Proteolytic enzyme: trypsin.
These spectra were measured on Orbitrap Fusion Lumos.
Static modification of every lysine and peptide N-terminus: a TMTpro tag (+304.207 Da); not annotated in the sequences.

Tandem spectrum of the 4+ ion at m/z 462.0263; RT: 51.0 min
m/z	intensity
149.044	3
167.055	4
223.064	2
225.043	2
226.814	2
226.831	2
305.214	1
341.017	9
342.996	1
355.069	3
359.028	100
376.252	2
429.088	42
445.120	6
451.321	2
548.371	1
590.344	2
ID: AVDLVAQQHQK - 0.90
Chemical formula: C69[13C]14H139N19[15N]4O23 | Precursor error: -0.2 ppm | Matched intensity: 4% | Cleavages seen: 3 of 10 | Precursor neutral mass: 1844.076 Da
Fragment assignments:
- cleaved tag, 305.214
- b1, 376.252
- y1, 451.321
- b3, 590.344